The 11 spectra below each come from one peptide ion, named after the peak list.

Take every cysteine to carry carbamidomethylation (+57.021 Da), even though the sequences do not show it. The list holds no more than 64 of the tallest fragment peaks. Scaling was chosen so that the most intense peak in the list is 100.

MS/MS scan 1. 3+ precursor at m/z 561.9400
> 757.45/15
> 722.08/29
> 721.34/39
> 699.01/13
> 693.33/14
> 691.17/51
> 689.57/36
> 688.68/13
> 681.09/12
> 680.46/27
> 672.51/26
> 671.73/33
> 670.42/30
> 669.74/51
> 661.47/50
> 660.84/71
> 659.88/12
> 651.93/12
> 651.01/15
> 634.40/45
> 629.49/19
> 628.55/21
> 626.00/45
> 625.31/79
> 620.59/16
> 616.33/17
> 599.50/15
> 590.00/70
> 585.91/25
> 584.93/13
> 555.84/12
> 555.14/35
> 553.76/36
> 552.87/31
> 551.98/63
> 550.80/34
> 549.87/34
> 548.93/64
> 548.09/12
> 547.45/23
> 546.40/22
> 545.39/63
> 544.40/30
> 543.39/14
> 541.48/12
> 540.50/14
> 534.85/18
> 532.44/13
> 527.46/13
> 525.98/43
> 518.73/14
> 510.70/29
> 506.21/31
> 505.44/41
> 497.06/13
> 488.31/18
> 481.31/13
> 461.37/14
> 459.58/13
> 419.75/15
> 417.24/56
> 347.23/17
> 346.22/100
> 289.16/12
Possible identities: {"EIVSSSHAQEAGAAGGGR": 0.99}
Organism: Chlamydomonas reinhardtii
Identified fragments: 346.22 y4; 545.39 y7; 417.24 y5; 669.74 b14++; 634.40 b13++; 721.34 y16++; 671.73 y15++; 546.40 y7 iso1; 628.55 y14++; 488.31 y6; 534.85 b10++; 616.33 y8; 584.93 y13++; 289.16 y3

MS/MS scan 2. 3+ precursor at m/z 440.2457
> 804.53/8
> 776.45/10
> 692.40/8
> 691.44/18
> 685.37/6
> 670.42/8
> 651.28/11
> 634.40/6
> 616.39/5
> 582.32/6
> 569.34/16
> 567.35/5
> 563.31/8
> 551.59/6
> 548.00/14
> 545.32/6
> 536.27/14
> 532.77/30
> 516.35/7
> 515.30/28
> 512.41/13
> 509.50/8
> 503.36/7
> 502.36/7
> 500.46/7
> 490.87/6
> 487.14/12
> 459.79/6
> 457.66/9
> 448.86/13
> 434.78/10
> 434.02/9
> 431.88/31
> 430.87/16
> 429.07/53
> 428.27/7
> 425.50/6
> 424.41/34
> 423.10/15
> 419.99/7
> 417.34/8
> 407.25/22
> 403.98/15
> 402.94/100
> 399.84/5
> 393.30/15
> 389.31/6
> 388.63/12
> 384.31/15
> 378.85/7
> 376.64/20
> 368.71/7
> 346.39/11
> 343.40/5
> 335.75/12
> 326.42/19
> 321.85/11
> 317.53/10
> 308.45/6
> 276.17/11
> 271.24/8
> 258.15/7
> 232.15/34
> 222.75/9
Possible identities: {"HVGVAVAGLAPDGR": 0.99}
Organism: Chlamydomonas reinhardtii
Identified fragments: 402.94 b9++; 232.15 y2; 515.30 y5; 691.44 b8; 393.30 b4; 487.14 b11++; 276.17 b3-H2O; 346.39 b8++; 222.75 y4++; 692.40 b8 iso1; 804.53 b9; 563.31 b6; 378.85 y8++; 428.27 y9++; 516.35 y5 iso1; 545.32 b6-H2O; 685.37 y7; 634.40 b7; 343.40 y7++; 616.39 b7-H2O

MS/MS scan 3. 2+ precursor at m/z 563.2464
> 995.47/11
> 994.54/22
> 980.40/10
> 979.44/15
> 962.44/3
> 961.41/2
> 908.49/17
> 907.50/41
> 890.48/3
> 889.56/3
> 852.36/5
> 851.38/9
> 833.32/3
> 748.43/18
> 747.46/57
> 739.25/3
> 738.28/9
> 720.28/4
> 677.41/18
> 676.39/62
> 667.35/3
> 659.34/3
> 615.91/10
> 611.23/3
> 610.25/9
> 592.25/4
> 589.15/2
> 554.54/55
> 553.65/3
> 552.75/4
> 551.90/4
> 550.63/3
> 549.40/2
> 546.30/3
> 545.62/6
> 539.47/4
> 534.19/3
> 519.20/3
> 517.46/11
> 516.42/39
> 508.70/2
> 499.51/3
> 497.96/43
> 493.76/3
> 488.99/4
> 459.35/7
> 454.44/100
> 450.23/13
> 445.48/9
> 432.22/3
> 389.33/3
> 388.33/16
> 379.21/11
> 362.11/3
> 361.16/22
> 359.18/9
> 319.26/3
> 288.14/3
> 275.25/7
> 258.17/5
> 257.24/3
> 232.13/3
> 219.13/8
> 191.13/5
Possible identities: {"MSCACGALQK": 0.99}
Organism: Chlamydomonas reinhardtii
Identified fragments: 454.44 y8++; 676.39 y6; 747.46 y7; 554.54 precursor-H2O++; 497.96 y9++; 907.50 y8; 516.42 y5; 994.54 y9; 361.16 b3-H2O; 677.41 y6 iso1; 748.43 y7 iso1; 908.49 y8 iso1; 388.33 y3; 979.44 b9; 450.23 b4; 517.46 y5 iso1; 379.21 b3; 995.47 y9 iso1; 980.40 b9 iso1; 610.25 b5; 851.38 b8; 738.28 b7; 219.13 b2; 459.35 y4; 275.25 y2; 258.17 y2-NH3; 191.13 a2; 852.36 b8 iso1; 720.28 b7-H2O; 592.25 b5-H2O; 667.35 b6; 833.32 b8-H2O; 611.23 b5 iso1; 389.33 y3 iso1; 739.25 b7 iso1; 257.24 y2-H2O; 962.44 b9-NH3; 659.34 y6-NH3; 432.22 b4-H2O; 961.41 b9-H2O

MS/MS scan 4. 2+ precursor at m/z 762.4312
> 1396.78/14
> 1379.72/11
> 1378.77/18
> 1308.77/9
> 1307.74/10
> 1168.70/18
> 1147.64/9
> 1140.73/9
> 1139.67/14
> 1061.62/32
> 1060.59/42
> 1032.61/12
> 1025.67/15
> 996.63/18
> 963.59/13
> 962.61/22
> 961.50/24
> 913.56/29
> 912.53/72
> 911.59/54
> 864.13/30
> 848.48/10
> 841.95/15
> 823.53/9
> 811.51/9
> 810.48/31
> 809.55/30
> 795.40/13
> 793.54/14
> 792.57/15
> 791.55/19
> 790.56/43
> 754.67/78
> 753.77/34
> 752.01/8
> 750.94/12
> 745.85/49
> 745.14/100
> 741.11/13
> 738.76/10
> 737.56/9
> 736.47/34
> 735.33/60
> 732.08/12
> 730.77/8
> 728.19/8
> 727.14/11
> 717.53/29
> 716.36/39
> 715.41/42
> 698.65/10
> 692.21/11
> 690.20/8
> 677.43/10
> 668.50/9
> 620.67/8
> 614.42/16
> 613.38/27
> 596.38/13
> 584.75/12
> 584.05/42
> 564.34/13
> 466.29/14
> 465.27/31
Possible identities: {"KSGINLPVPAGGSQAK": 0.90}
Organism: Chlamydomonas reinhardtii
Identified fragments: 911.59 y10; 715.41 y8; 753.77 precursor-H2O++; 809.55 b8; 613.38 b6; 1378.77 y15-NH3; 596.38 b6-NH3; 1379.72 y15-NH3 iso1; 698.65 y15++

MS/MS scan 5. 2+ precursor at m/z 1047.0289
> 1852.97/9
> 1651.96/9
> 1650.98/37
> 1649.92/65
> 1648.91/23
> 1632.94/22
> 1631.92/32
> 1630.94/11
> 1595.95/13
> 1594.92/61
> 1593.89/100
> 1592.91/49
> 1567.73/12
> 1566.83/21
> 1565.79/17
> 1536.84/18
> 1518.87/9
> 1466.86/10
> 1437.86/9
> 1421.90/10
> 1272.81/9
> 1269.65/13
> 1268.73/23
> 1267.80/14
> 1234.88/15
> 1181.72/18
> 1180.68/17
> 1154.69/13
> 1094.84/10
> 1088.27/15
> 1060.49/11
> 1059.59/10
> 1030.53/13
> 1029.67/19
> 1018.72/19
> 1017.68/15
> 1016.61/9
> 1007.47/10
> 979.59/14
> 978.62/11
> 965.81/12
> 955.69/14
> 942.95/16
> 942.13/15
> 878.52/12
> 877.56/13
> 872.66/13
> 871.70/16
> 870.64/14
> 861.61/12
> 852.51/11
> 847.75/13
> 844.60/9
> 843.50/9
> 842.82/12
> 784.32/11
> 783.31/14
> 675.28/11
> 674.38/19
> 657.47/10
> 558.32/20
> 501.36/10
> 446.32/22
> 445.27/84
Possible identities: {"LATSQPDLSMATGYVIPSNK": 0.90}
Organism: Chlamydomonas reinhardtii
Identified fragments: 445.27 y4; 1592.91 y15; 1631.92 b16-NH3; 1648.91 b16; 446.32 y4 iso1; 1632.94 b16-NH3 iso1; 558.32 y5; 1180.68 y11; 1267.80 y12; 877.56 y8; 1630.94 b16-H2O; 978.62 y9; 657.47 y6; 501.36 b5; 1518.87 b15-NH3; 1016.61 a10

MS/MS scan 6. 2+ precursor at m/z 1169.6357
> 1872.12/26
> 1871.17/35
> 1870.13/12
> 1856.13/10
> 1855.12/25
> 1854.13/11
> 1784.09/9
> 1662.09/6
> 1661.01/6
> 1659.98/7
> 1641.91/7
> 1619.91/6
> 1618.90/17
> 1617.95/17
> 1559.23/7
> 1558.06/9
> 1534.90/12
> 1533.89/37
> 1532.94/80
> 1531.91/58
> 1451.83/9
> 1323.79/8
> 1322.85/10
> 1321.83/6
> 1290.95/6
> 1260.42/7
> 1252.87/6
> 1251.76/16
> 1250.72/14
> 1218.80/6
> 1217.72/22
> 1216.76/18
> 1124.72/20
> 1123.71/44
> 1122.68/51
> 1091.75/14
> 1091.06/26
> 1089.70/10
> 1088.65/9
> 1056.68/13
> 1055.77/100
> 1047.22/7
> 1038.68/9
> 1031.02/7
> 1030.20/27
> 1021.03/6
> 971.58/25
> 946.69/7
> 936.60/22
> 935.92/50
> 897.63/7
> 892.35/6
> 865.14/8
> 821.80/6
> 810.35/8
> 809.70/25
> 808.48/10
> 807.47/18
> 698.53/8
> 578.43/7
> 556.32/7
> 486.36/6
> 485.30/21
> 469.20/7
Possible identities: {"SAAPAAPLQPLAQPQAQAAAPAAAR": 0.90}
Organism: Chlamydomonas reinhardtii
Identified fragments: 1531.91 y16; 1122.68 y12; 935.92 y19++; 1123.71 y12 iso1; 485.30 y5; 807.47 b9; 1216.76 b13; 1250.72 y13; 1870.13 y19; 1854.13 b20; 1088.65 b12; 698.53 y8; 1641.91 y17-H2O; 556.32 y6; 469.20 b6; 1659.98 y17; 897.63 y10; 1661.01 y17 iso1; 486.36 y5 iso1; 1321.83 y14

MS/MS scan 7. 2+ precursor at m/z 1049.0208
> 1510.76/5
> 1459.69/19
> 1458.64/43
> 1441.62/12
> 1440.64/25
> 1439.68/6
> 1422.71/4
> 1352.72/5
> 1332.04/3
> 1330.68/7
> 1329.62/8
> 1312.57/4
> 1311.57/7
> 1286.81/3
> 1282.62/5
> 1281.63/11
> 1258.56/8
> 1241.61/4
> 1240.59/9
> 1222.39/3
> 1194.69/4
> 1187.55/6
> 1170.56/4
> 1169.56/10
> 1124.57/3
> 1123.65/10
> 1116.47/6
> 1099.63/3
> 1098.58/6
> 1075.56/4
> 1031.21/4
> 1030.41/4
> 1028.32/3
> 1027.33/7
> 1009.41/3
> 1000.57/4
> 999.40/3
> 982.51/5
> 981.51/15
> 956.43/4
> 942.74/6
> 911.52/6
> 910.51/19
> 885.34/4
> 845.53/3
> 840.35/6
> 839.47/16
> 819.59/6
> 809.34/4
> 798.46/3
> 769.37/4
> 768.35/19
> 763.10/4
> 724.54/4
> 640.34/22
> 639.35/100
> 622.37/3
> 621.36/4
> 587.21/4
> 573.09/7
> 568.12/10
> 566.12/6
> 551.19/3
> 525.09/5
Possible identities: {"ATGTGGAAASASAAAAAAEPPGGGVR": 0.90}
Organism: Chlamydomonas reinhardtii
Identified fragments: 639.35 y7; 1458.64 b19; 1440.64 b19-H2O; 1459.69 b19 iso1; 768.35 y8; 910.51 y10; 839.47 y9; 981.51 y11; 1441.62 b19-H2O iso1; 1281.63 y15; 1123.65 y13; 1169.56 b16-H2O; 1240.59 b17-H2O; 1258.56 b17; 1329.62 b18; 1311.57 b18-H2O; 1330.68 b18 iso1; 1098.58 b15-H2O; 1116.47 b15; 1187.55 b16; 911.52 y10 iso1; 840.35 y9 iso1; 1439.68 y17; 1282.62 y15 iso1; 1510.76 y18; 1352.72 y16; 982.51 y11 iso1; 587.21 b8; 1312.57 b18-H2O iso1; 1194.69 y14; 769.37 y8 iso1; 1422.71 y17-NH3; 1241.61 b17-H2O iso1; 621.36 y7-H2O; 885.34 b12-H2O; 1170.56 b16-H2O iso1; 956.43 b13-H2O; 1099.63 b15-H2O iso1; 798.46 b11-H2O; 1124.57 y13 iso1

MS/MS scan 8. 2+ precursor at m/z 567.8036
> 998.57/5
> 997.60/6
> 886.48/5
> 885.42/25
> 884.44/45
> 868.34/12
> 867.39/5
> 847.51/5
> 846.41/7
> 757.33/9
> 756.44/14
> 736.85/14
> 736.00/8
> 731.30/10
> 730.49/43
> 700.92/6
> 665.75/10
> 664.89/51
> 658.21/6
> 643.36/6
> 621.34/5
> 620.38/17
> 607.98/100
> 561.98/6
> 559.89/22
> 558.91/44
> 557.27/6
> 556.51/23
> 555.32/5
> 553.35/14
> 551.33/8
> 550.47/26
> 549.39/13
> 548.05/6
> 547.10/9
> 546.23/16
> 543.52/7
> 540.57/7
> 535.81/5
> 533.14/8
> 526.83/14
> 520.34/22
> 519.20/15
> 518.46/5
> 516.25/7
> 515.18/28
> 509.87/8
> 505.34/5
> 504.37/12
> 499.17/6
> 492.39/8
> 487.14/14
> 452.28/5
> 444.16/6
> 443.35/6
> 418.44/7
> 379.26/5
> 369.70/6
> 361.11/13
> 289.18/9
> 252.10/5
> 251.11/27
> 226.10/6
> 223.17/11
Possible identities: {"HLQLQPENR": 0.99}
Organism: Chlamydomonas reinhardtii
Identified fragments: 884.44 y7; 558.91 precursor-H2O++; 515.18 y4; 251.11 b2; 885.42 y7 iso1; 620.38 b5; 756.44 y6; 361.11 b3-H2O; 223.17 a2; 289.18 y2; 757.33 y6 iso1; 492.39 b4; 846.41 b7; 516.25 y4 iso1; 643.36 y5; 997.60 y8; 867.39 y7-NH3; 379.26 b3; 621.34 b5 iso1

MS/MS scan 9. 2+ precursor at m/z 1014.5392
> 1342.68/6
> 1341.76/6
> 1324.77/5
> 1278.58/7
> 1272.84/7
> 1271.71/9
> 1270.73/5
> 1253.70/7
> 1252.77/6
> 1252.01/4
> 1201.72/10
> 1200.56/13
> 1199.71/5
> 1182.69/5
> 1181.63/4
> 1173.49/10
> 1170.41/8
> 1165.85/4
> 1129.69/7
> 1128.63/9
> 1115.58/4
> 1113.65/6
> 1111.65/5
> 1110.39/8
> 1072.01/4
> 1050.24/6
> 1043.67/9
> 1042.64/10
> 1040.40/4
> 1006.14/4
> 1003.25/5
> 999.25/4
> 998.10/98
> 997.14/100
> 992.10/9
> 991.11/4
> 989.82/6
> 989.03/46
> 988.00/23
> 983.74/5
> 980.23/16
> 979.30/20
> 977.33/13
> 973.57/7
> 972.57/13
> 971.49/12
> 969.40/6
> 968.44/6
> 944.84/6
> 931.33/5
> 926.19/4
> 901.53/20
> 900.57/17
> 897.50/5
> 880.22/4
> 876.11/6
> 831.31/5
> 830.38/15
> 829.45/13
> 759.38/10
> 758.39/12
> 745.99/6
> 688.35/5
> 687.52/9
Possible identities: {"TAALSALEASAAAAAAQAEALR": 0.90}
Organism: Chlamydomonas reinhardtii
Identified fragments: 900.57 y9; 829.45 y8; 1200.56 y13; 758.39 y7; 971.49 y10; 1042.64 y11; 1201.72 y13 iso1; 1128.63 b13; 1271.71 y14; 687.52 y6; 1272.84 y14 iso1; 1129.69 b13 iso1; 968.44 b11-H2O; 1113.65 y12; 1252.77 b15-H2O; 1341.76 b16; 897.50 b10-H2O; 1270.73 b15; 1199.71 b14; 1182.69 y13-H2O; 1181.63 b14-H2O

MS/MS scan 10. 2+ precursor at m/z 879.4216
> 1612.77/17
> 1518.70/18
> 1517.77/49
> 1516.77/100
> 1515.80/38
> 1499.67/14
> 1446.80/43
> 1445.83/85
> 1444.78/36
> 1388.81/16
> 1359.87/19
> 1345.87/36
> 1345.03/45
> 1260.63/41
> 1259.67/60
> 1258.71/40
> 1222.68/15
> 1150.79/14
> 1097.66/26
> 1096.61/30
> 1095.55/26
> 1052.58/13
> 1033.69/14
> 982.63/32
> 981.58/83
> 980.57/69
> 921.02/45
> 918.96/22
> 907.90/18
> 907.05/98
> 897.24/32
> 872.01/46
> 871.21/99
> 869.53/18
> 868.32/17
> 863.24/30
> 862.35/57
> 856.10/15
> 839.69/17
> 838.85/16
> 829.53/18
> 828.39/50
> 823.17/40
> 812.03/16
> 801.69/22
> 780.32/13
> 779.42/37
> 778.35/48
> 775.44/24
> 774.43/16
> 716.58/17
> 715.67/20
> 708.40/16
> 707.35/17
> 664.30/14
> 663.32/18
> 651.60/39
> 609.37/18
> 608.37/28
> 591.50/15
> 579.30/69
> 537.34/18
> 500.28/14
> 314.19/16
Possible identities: {"NKAGEYDGSEVAGGYIK": 0.99}
Organism: Chlamydomonas reinhardtii
Identified fragments: 980.57 y10; 778.35 b7; 1258.71 y12; 1515.80 y15; 1444.78 y14; 608.37 y6; 1095.55 y11; 663.32 b6; 537.34 y5; 707.35 y7; 314.19 b3; 591.50 y6-NH3; 500.28 b5

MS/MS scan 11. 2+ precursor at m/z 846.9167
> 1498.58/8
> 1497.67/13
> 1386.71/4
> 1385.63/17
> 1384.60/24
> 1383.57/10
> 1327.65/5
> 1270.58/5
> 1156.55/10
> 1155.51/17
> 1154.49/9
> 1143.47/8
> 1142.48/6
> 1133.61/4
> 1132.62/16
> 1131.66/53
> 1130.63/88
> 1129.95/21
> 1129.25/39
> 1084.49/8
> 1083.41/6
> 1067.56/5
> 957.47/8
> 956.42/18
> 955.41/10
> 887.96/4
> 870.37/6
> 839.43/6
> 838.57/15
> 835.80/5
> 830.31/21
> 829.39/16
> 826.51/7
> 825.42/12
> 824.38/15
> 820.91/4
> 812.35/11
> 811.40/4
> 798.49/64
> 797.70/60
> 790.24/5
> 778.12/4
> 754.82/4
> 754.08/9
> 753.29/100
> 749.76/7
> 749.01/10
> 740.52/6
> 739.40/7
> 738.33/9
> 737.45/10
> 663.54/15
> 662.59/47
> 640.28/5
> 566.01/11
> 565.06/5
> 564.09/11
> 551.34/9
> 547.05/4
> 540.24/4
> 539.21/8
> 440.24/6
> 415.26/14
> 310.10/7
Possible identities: {"VPLGGDAQMSGELQYK": 0.99}
Organism: Chlamydomonas reinhardtii
Identified fragments: 797.70 y15++; 956.42 b10; 824.38 y7; 737.45 y6; 749.01 y14++; 955.41 y8; 1383.57 y13 or b14; 551.34 y4; 1154.49 y10; 539.21 b6; 957.47 b10 iso1; 1142.48 b12; 1083.41 y9; 540.24 b6 iso1

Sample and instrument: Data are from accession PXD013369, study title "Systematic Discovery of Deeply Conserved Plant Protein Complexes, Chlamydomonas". This one is from Chlamydomonas reinhardtii. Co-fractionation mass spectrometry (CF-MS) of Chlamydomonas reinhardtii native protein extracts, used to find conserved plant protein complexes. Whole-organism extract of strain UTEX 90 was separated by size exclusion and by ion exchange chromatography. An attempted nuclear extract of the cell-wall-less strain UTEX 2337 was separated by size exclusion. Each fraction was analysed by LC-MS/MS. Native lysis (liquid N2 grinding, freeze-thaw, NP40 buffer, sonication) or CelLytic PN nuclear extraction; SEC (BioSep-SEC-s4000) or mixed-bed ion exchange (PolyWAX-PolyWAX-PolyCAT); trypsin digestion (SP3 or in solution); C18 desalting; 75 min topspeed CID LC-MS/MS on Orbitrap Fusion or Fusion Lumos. The peptides come from proteins digested with trypsin. Low-resolution MS/MS; allow 0.5 m/z on fragment masses.